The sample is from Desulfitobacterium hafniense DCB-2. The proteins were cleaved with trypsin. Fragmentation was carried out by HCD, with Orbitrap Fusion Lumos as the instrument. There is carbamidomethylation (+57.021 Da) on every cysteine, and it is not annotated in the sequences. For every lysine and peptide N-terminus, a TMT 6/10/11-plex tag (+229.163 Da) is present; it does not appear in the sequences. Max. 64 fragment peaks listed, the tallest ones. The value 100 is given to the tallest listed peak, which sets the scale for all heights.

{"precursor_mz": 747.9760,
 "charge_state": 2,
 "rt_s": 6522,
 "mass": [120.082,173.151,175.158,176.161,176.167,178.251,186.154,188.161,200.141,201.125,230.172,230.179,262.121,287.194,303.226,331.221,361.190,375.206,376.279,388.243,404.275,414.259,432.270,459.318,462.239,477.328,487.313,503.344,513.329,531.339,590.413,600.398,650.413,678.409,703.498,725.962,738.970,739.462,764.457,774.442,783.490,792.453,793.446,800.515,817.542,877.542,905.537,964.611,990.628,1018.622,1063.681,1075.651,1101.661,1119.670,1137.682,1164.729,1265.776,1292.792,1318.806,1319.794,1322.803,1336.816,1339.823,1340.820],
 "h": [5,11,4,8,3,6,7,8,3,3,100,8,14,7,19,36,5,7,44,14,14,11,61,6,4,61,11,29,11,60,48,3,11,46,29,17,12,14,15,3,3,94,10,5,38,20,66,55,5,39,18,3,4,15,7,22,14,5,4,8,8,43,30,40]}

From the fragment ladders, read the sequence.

Converting the precursor at m/z 747.9760 (2+) to neutral mass gives 1493.937 Da.

y ladder, read from the C-terminal end, beginning with water plus a proton (19.018):
y1 376.279: +357.261 = K(+229.16)
y2 477.328: +101.049 = T
y3 590.413: +113.085 = L/I
y4 703.498: +113.085 = L/I
y5 817.542: +114.044 = N
y6 964.611: +147.069 = F
y7 1063.681: +99.070 = V
y8 1164.729: +101.048 = T
Subtract the last y ion from the whole peptide (MH+): 330.22 = T with the terminal +229.16

With a proton (1.007) as the starting point, the b ladder from the N-terminus reads:
b1 331.221: +330.214 = T with the terminal +229.16
b2 432.270: +101.049 = T
b3 531.339: +99.069 = V
b4 678.409: +147.070 = F
b5 792.453: +114.044 = N
b6 905.537: +113.084 = L/I
b7 1018.622: +113.085 = L/I
b8 1119.670: +101.048 = T
From the last b ion to the whole peptide (MH+ - H2O): 357.26 = K(+229.16)

The matched peptide is TTVFNLLTK, calculated mass 1493.922 Da. The ladders do not distinguish L from I.

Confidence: 99%
Annotation: [(120.082, "imm. F"), (201.125, "int TV"), (230.172, "cleaved tag"), (262.121, "int FN"), (303.226, "a1"), (331.221, "b1"), (361.190, "int VFN"), (375.206, "int FNL"), (376.279, "y1"), (404.275, "a2"), (414.259, "b2-H2O"), (432.270, "b2"), (459.318, "y2-H2O"), (462.239, "int TVFN"), (477.328, "y2"), (503.344, "a3"), (513.329, "b3-H2O"), (531.339, "b3"), (590.413, "y3"), (650.413, "a4"), (678.409, "b4"), (703.498, "y4"), (738.970, "p-H2O(2+)"), (739.462, "p-NH3(2+)"), (764.457, "a5"), (774.442, "b5-H2O"), (792.453, "b5"), (800.515, "y5-NH3"), (817.542, "y5"), (877.542, "a6"), (905.537, "b6"), (964.611, "y6"), (990.628, "a7"), (1018.622, "b7"), (1063.681, "y7"), (1101.661, "b8-H2O"), (1119.670, "b8"), (1164.729, "y8")]